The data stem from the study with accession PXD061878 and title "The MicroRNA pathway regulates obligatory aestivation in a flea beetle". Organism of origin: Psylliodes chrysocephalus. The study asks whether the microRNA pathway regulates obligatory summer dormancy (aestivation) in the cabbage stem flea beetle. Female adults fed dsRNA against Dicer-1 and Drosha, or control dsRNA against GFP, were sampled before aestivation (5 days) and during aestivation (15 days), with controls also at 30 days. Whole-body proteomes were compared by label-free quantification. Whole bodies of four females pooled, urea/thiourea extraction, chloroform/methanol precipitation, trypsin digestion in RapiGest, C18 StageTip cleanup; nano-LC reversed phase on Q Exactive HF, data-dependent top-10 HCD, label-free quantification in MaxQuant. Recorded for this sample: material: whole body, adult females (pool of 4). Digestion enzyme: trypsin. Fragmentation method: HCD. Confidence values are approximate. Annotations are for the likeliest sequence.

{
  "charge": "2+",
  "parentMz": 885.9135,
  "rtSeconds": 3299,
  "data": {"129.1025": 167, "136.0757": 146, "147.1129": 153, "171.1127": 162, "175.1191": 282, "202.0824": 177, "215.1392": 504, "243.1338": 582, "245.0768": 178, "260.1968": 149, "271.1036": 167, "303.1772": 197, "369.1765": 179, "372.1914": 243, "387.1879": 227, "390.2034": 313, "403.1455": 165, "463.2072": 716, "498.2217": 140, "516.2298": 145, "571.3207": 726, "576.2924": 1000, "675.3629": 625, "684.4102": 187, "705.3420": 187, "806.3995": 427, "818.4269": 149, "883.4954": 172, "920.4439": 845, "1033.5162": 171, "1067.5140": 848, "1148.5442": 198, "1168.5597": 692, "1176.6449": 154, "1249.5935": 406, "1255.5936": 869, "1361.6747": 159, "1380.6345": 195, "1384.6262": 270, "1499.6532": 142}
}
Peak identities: y4 576.29 | y10 1255.59 | y8 1067.51 | y7 920.44 | y3 463.21 | y9 1168.56 | y5 675.36 | y6 806.40 | y1 175.12 | y11 1384.63 | b4 387.19 | y2 303.18 | b4-H2O 369.18 | int(DE) 245.08 | int(GTDE) 403.15 | b2 171.11 | b5 516.23 | y12 1499.65 | b5-H2O 498.22
Proposed sequence: LGTDESTFNMVLC[Carbamidomethyl]QR
Reliability: secure
Also possible: -
Theoretical neutral mass: 1769.8077 Da; Backbone bonds with an ion: 13 of 14; Protein: Annexin (PSYICH_LOCUS1839, A0A9P0G7L0); Position in protein: 352-366; Taxon: Psylliodes chrysocephalus; Precursor neutral mass: 1769.812 Da; Residues the ladder does not order: L1-G2